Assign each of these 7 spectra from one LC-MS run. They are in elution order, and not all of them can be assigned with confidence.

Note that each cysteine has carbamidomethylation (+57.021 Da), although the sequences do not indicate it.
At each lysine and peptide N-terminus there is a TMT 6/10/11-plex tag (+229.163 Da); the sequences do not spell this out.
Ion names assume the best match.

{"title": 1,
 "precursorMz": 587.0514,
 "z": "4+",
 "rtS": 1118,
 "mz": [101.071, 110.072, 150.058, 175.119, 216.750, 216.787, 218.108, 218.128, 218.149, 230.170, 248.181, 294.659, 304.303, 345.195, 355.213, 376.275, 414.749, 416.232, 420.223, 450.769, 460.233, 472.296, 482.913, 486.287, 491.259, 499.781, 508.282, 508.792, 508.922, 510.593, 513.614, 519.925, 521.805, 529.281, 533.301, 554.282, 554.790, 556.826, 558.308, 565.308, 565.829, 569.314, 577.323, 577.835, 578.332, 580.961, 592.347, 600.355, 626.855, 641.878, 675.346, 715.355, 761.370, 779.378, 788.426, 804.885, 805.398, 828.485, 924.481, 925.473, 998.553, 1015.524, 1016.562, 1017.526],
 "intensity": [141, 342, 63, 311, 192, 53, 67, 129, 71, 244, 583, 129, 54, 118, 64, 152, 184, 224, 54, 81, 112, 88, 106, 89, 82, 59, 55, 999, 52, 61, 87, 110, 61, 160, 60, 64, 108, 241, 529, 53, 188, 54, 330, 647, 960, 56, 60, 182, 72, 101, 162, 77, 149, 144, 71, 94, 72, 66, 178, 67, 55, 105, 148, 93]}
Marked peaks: no assignments
Interpretation: no peptide assigned

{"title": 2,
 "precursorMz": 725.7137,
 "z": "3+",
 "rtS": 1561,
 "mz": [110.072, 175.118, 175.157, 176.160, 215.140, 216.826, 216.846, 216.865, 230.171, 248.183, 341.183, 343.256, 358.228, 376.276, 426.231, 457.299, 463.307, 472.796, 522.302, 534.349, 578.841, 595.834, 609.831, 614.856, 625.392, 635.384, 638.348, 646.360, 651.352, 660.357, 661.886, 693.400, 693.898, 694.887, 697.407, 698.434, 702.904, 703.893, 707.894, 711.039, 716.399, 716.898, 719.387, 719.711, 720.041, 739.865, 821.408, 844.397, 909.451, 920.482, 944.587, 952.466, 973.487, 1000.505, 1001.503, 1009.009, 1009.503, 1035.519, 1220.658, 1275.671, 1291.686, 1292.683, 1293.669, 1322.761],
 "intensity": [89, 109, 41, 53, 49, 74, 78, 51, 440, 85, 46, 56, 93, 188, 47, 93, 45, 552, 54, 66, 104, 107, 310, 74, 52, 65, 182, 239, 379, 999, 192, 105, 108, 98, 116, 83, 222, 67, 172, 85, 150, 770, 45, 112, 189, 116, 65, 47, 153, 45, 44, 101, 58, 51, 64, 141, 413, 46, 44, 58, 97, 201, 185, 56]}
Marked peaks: no assignments
Interpretation: unassigned

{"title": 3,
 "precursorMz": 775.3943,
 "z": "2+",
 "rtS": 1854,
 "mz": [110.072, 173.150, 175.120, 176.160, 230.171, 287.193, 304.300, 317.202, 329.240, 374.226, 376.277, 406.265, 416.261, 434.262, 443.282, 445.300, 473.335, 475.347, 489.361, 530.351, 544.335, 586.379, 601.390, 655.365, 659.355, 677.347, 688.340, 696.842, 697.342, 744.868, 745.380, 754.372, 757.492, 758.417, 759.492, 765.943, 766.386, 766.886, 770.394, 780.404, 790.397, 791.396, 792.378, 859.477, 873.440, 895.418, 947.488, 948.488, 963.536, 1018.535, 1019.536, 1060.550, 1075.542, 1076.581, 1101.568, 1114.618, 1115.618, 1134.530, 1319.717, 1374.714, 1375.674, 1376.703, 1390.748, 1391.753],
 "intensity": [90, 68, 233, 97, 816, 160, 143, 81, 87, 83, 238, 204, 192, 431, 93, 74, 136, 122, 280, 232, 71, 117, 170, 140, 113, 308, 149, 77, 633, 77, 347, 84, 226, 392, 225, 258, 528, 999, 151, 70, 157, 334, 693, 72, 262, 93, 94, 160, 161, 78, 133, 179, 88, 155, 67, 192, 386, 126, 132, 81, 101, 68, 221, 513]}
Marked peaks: [(175.120, "y1 +R"), (416.261, "y4 +ALG"), (659.355, "y7 +GGE"), (758.417, "y8 +V"), (873.440, "y9 +D"), (329.240, "b1 +V"), (443.282, "b2 +N"), (677.347, "b4 +PD[Cation:Na]"), (792.378, "b5 +D"), (1134.530, "b9"), (1375.674, "b12 +ALG"), (766.386, "precursor-H2O++"), (766.886, "precursor-NH3++"), (230.171, "cleaved tag")]
Interpretation: VNPDDVGGEALGR with a sodium ion in place of a proton (+21.982 Da); the site is not settled (confidence 0.90)

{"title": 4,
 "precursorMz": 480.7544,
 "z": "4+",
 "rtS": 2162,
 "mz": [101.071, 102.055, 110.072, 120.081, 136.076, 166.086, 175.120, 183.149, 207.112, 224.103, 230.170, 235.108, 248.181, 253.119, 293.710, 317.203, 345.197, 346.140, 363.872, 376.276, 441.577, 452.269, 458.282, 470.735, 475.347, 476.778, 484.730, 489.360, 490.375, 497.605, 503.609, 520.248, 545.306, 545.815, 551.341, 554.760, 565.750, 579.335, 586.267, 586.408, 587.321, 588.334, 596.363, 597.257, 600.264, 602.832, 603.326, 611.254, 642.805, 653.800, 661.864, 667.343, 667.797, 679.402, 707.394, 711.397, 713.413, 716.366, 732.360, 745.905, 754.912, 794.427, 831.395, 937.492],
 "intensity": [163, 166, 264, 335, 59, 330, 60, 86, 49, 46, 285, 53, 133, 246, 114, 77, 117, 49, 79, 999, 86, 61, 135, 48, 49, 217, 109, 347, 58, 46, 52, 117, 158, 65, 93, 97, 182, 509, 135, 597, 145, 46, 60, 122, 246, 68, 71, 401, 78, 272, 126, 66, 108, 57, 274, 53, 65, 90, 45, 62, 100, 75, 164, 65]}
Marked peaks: no assignments
Interpretation: unknown

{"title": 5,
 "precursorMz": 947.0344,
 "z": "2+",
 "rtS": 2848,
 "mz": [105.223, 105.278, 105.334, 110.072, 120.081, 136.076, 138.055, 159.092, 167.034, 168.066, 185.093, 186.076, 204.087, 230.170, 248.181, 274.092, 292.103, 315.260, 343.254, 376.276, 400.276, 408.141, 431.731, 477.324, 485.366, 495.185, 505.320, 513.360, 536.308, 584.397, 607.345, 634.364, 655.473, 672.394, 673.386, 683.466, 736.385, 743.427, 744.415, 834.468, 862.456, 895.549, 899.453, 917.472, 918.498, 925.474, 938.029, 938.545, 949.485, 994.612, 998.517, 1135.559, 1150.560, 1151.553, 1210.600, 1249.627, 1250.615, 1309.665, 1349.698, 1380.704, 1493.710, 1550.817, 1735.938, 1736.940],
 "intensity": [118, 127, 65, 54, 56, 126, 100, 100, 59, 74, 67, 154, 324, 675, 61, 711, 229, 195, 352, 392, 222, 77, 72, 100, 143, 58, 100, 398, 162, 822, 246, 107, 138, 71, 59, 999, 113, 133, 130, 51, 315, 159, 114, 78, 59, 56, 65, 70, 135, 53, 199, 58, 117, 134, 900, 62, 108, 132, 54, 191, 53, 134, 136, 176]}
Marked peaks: [(376.276, "y1 +K"), (536.308, "y2 +C"), (607.345, "y3 +A"), (736.385, "y4 +E"), (899.453, "y5 +Y"), (998.517, "y6 +V"), (1210.600, "y8 +PD"), (1309.665, "y9 +V"), (1380.704, "y10 +A"), (1550.817, "y12 +GI"), (343.254, "b1 +I"), (400.276, "b2 +G"), (513.360, "b3 +I"), (584.397, "b4 +A"), (683.466, "b5 +V"), (895.549, "b7 +PD"), (994.612, "b8 +V"), (315.260, "a1"), (485.366, "a3"), (655.473, "a5"), (938.029, "precursor-H2O++"), (136.076, "imm Y"), (230.170, "cleaved tag")]
Interpretation: IGIAVPDVYEACK (confidence 0.99)

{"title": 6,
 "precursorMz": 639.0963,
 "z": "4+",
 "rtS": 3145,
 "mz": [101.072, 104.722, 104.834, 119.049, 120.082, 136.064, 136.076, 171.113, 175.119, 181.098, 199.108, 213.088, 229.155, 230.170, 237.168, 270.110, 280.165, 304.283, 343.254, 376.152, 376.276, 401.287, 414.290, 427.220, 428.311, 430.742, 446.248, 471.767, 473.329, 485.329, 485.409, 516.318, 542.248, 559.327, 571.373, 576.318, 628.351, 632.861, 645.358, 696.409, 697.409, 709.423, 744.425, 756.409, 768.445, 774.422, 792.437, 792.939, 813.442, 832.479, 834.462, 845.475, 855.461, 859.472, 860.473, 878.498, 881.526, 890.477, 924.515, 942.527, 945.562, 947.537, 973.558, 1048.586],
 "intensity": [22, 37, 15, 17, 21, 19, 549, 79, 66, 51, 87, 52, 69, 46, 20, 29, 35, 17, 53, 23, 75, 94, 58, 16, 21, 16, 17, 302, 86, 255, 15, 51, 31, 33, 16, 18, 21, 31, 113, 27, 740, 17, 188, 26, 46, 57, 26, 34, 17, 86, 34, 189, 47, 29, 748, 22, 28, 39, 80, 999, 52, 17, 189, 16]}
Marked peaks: [(376.276, "y1 +K"), (473.329, "y2 +P"), (237.168, "y2++"), (576.318, "y8++"), (632.861, "y9++ +L"), (813.442, "y12++ +DFV"), (890.477, "y14++ +PG"), (446.248, "b2 +ES"), (559.327, "b3 +L"), (774.422, "b5 +SQ"), (628.351, "b4-H2O"), (756.409, "b5-H2O"), (101.072, "imm Q"), (120.082, "imm F"), (230.170, "cleaved tag")]
Interpretation: ESLSQPGDFVLSVLNDQPK and a sodium ion in place of a proton (+21.982 Da), position not fixed by the fragments (confidence 0.40)

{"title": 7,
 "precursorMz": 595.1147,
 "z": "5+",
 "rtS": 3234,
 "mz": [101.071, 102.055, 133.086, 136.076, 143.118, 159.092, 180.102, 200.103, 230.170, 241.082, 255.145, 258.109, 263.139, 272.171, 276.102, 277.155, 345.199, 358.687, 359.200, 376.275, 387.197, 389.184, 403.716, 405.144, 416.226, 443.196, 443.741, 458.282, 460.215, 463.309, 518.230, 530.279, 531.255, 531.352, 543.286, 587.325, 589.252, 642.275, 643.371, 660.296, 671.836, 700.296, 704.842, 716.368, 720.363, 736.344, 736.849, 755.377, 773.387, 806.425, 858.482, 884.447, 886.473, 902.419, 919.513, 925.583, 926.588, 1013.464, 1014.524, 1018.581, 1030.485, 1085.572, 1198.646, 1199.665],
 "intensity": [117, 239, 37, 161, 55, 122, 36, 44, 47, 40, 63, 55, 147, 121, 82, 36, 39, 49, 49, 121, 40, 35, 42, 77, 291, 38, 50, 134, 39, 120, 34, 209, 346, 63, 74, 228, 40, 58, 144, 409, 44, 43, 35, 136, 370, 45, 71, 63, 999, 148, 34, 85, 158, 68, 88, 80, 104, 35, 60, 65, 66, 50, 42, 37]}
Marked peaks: [(376.275, "y1 +K"), (463.309, "y2 +S"), (671.836, "y10++"), (720.363, "y11++ +P"), (884.447, "y14++ +SQL"), (530.279, "b3 +GNE"), (643.371, "b4 +I"), (806.425, "b5 +Y"), (919.513, "b6 +L"), (1018.581, "b7 +V"), (101.071, "imm Q"), (102.055, "imm E"), (136.076, "imm Y"), (159.092, "imm W"), (230.170, "cleaved tag")]
Interpretation: GNEIYLVWSQLPSLQGVDEESK with a sodium ion in place of a proton (+21.982 Da); the site is not settled (confidence 0.40)

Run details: The sample derives from Rattus norvegicus. Sample details: material: adenohypophysis; multiplexed conditions: negative control and GnRH (gonadorelin) treated. Proteins were subjected to digestion with trypsin. Instrument = Q Exactive HF; fragmentation = HCD.